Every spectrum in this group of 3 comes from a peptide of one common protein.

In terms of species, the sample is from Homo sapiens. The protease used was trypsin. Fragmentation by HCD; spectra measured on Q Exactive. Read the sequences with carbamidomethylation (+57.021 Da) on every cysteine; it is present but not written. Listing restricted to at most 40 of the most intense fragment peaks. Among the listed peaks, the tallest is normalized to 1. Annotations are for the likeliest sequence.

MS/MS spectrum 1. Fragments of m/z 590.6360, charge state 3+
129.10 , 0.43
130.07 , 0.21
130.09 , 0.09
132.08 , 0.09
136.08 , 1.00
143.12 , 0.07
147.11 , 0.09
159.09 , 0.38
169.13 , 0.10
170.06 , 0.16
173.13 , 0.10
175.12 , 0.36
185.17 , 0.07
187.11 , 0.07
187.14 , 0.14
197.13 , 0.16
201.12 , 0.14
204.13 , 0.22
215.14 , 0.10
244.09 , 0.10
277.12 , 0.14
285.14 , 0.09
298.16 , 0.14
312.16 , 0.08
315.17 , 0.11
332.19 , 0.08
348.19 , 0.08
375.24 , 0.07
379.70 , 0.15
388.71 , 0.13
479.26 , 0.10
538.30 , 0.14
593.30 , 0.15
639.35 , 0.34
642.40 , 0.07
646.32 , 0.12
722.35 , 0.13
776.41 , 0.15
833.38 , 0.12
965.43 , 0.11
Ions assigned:
129.10  y_1-H2O
130.09  y_1-NH3
136.08  immonium Y
147.11  y_1
159.09  immonium W
187.11  y_2-NH3
187.14  int. IT-CO
197.13  int. IT-H2O
204.13  y_2
215.14  int. IT
244.09  int. DQ
298.16  b_2-NH3
315.17  y_3-NH3
332.19  y_3
479.26  y_4
593.30  y_5
642.40  b_5
646.32  b_10(2+)
722.35  y_6
833.38  y_7-NH3
965.43  y_8
Proposed peptides:
* WKITIYDQENFQGK | 0.99

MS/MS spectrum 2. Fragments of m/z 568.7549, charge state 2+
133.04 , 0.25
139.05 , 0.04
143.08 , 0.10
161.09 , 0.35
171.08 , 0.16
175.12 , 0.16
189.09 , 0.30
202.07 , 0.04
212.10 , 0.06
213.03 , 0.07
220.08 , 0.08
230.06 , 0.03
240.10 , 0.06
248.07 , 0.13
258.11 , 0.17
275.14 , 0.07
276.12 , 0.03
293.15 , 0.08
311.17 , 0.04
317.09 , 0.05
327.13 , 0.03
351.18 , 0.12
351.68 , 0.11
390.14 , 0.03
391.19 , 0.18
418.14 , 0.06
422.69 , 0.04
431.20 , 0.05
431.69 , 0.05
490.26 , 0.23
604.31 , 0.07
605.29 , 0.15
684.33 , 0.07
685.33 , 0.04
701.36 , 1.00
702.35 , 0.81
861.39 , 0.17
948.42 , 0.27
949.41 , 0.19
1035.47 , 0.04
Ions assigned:
133.04  immonium C(cam)
161.09  a_2
171.08  b_2-H2O
175.12  y_1
189.09  b_2
212.10  int. PN
220.08  int. SC-CO
230.06  int. SC-H2O
248.07  int. SC
258.11  b_3-H2O
276.12  b_3
311.17  int. PNV
351.18  y_6(2+)
391.19  y_3
418.14  b_4-H2O
422.69  y_7-NH3(2+)
431.20  y_7(2+)
490.26  y_4
604.31  y_5
684.33  y_6-NH3
701.36  y_6
861.39  y_7
948.42  y_8
Proposed peptides:
* TSSCPNVSER | 0.99

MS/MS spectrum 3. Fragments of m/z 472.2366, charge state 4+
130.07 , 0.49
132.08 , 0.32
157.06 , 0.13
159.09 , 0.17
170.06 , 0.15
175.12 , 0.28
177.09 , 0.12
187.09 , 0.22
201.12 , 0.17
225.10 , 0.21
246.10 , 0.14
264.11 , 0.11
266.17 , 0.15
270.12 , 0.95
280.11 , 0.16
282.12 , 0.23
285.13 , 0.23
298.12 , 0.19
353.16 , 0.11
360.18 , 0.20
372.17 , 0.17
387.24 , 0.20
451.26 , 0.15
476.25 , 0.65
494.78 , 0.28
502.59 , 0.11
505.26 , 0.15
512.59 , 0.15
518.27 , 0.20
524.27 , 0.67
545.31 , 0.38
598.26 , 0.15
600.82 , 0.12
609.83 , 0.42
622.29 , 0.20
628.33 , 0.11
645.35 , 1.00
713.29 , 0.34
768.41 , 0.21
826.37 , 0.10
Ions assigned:
159.09  immonium W
175.12  y_1
201.12  int. SI
225.10  int. SH
264.11  int. GSH-H2O
266.17  y_4(2+)
282.12  int. GSH
298.12  b_2-H2O
353.16  int. GSHA
387.24  y_6(2+)
451.26  y_7(2+)
476.25  y_12(3+)
494.78  y_8(2+)
505.26  y_13(3+)
524.27  y_14(3+)
545.31  y_9(2+)
600.82  y_10-H2O(2+)
609.83  y_10(2+)
645.35  y_11(2+)
Proposed peptides:
* EWGSHAQ(deam)TSQIQ(deam)SIRR | 0.95

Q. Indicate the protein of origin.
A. Beta-crystallin A3 (CRYBA1, P05813).

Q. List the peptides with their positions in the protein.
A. WKITIYDQENFQGK (31-44), TSSCPNVSER (49-58), EWGSHAQTSQIQSIRR (197-212).

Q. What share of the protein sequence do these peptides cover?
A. 40 of 215 residues, which is 19%.